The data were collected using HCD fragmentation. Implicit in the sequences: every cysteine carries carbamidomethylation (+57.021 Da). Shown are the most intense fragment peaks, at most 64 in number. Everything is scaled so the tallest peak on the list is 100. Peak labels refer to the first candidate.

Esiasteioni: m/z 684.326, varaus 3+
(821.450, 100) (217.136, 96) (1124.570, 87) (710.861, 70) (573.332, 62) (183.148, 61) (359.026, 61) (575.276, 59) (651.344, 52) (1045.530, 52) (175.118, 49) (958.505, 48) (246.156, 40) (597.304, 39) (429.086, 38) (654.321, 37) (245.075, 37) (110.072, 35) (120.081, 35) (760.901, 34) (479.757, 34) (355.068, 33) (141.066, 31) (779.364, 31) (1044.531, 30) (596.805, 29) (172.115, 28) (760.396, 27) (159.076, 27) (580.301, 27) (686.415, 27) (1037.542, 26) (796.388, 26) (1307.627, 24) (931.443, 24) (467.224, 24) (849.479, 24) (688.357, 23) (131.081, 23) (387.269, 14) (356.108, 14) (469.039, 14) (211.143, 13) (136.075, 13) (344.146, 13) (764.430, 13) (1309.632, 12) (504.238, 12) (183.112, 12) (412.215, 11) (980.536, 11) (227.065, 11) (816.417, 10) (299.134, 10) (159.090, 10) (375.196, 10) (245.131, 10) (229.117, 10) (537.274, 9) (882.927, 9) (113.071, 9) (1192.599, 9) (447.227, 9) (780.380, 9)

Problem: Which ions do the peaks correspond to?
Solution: 175.12 y1 +R, 467.22 y3 +YE, 580.30 y4 +L, 651.34 y5 +A, 764.43 y6 +L, 821.45 y7 +G, 958.51 y8 +H, 479.76 y8++, 1045.53 y9 +S, 1192.60 y10 +F, 596.81 y10++, 1307.63 y11 +D, 654.32 y11++, 710.86 y12++ +I, 760.40 y13++ +V, 159.08 b2 +GT, 141.07 b2-H2O, 131.08 a2, 227.07 internal ED-H2O, 229.12 internal EV, 245.08 internal ED, 344.15 internal DEV, 110.07 imm. H, 120.08 imm. F, 136.08 imm. Y, 597.30 y10++ iso1, 760.90 y13++ iso1

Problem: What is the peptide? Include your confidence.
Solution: GTEDEVIDFSHGLALYER
P(correct): 0.99

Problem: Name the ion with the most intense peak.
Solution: m/z 821.450 is labelled y7, which refers to the last 7 residues (GLALYER), charge 1+.

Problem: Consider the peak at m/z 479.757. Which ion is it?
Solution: The signal at m/z 479.757 is annotated y8++: the last 8 residues (HGLALYER), charge 2+.

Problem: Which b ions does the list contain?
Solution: b2.

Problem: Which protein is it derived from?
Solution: Alpha/beta hydrolase domain-containing protein 17A (ABHD17A, Q96GS6), residues 252 to 269.